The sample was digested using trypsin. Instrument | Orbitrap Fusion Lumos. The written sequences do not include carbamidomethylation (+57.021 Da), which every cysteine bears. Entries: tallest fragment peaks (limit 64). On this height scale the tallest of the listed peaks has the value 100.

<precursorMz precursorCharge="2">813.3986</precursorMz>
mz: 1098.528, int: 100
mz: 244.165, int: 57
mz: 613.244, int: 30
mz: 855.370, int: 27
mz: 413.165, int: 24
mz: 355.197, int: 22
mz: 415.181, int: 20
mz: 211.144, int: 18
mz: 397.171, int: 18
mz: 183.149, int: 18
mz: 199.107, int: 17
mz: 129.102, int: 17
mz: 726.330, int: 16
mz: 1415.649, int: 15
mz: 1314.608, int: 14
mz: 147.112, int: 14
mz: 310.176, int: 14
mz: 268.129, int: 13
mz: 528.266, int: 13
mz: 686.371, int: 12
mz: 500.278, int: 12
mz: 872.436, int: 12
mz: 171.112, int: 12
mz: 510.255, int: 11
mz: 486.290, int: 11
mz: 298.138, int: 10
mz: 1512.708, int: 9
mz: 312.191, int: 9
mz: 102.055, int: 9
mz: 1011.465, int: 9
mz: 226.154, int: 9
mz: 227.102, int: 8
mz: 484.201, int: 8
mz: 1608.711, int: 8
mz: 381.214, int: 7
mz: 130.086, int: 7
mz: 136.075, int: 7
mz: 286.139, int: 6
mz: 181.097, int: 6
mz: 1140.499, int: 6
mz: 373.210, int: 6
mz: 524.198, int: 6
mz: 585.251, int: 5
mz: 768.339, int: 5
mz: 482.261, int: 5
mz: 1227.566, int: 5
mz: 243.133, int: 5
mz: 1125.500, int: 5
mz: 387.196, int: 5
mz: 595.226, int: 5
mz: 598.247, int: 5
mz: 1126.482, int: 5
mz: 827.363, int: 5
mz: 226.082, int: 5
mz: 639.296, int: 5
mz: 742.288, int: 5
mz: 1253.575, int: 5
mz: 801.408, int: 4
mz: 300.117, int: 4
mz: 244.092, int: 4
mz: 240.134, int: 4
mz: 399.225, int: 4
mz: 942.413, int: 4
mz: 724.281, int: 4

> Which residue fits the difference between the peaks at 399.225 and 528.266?
The interval measures 129.041 and matches glutamate (E), residue mass 129.043.

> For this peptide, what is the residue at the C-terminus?
That is lysine (K).

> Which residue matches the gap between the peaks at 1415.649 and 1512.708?
Gap 97.059: proline (P), residue mass 97.053.

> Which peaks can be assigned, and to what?
1098.528 (y10) | 244.165 (y2) | 613.244 (int PEADAE) | 413.165 (int PEAD) | 355.197 (y3-18) | 415.181 (int PTSE) | 211.144 (b2) | 183.149 (a2) | 199.107 (int PT) | 129.102 (y1-18) | 1415.649 (y13) | 1314.608 (y12) | 147.112 (y1) | 268.129 (int PTS-18) | 528.266 (b5) | 686.371 (y6) | 872.436 (y8) | 171.112 (int PT-28) | 510.255 (b5-18) | 486.290 (y4) | 298.138 (int PEA) | 1512.708 (y14) | 312.191 (b3) | 102.055 (imm E) | 1011.465 (b10) | 226.154 (y2-18) | 227.102 (int EP) | 484.201 (int PEADA) | 381.214 (b4-18) | 130.086 (y1-17) | 286.139 (int PTS) | 181.097 (int PT-18) | 1140.499 (b11) | 373.210 (y3) | 1227.566 (y11) | 243.133 (int EI) | 1253.575 (b12) | 801.408 (y7) | 399.225 (b4)

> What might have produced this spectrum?
LPTSEPEADAEIEPK
Confidence in the match: almost certain

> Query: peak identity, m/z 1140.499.
The ion observed at m/z 1140.499 is b11. It represents the first 11 residues (LPTSEPEADAE), charge 1+.

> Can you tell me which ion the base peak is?
The m/z 1098.528 peak is y10, meaning the last 10 residues (PEADAEIEPK), charge 1+.

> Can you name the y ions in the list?
y1, y2, y3, y4, y6, y7, y8, y10, y11, y12, y13 and y14.